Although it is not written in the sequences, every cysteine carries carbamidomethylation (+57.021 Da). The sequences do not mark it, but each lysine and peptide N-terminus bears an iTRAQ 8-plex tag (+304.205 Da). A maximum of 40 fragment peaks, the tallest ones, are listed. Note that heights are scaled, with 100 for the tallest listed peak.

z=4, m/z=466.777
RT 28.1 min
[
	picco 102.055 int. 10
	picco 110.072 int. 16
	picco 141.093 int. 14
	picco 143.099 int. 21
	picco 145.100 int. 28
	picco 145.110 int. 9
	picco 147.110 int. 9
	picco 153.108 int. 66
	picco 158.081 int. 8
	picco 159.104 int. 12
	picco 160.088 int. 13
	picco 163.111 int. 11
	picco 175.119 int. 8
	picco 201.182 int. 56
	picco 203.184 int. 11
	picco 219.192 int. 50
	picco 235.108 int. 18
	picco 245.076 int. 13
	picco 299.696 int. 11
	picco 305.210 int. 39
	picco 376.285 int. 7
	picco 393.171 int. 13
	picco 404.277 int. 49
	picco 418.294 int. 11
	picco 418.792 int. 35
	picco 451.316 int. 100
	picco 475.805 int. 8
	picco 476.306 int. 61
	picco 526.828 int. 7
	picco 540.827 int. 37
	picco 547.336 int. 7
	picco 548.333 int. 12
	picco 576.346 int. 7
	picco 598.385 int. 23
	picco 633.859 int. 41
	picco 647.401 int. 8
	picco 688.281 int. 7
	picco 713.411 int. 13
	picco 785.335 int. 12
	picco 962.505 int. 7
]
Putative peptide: VKDEADFK
Confidence in the match: firm, 99%
Share of listed intensity explained: 52%; Bonds covered: 7 of 7; From protein: Putative filamin-A isoform X3 (C7M84_021887, A0A423U897); Stretches of unproven order: none
Interpreted peaks:
451.316  y1
476.306  b3^2
404.277  b1
633.859  b6^2
305.210  tag ion
540.827  b4^2
418.792  b2^2
598.385  y2
713.411  y3
245.076  int. DE
548.333  int. KD
299.696  y2^2
102.055  imm. E
376.285  a1
576.346  b5^2

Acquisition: The sample comes from Penaeus vannamei. Experimental condition: material: hepatopancreas; treatment: white spot syndrome virus infection; time: 12 h post infection. Digestion: trypsin. Measured on Q Exactive HF.